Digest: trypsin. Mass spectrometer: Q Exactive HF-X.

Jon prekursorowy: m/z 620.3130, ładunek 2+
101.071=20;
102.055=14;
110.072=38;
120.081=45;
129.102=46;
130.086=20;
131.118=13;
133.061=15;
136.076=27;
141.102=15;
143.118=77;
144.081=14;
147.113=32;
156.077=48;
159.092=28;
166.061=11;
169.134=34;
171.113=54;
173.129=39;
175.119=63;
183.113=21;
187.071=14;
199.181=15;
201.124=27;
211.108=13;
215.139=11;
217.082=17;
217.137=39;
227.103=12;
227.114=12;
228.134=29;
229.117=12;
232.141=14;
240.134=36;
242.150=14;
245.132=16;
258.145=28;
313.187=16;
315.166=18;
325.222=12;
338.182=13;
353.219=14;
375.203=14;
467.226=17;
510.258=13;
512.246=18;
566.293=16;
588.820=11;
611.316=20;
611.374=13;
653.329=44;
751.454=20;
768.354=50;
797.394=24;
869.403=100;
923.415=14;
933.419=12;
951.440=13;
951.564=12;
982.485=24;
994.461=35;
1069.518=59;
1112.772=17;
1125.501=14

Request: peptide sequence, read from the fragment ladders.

The precursor ion (m/z 620.3130, charge 2+) has a neutral mass of 1238.611 Da.

With water plus a proton (19.018) as the starting point, the y ladder from the C-terminus reads:
y1 175.119: +156.101 = R
y3 467.226: +292.107 = a gap consistent with E + Y
y4 566.293: +99.067 = V
y5 653.329: +87.036 = S
y6 768.354: +115.025 = D
y7 869.403: +101.049 = T
y8 982.485: +113.082 = L/I
y9 1069.518: +87.033 = S
Intact peptide (MH+) less the final y ion: 170.10 = a gap consistent with A + V, or G + L/I

The b series goes from the N-terminus, and its starting value is a proton (1.007):
b2 171.113: +170.106 = a gap consistent with A + V, or G + L/I
b3 258.145: +87.032 = S

These singly charged ions give only part of the sequence: [170.106 Da]SLTDSV[292.107 Da]R. Leu and Ile weigh the same, so both are written L.

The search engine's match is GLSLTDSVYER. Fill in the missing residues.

Gap 170.106 -> GL (170.106)
Gap 292.107 -> YE (292.106)
The peptide's calculated mass is 1238.614 Da.

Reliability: 99%
Peaks accounted for:
* 869.40 = y7
* 143.12 = a2
* 175.12 = y1
* 1069.52 = y9
* 171.11 = b2
* 768.35 = y6
* 653.33 = y5
* 240.13 = b3-H2O
* 258.15 = b3
* 136.08 = imm. Y
* 982.49 = y8
* 611.32 = precursor-H2O++
* 467.23 = y3
* 566.29 = y4
* 353.22 = b4-H2O
* 102.06 = imm. E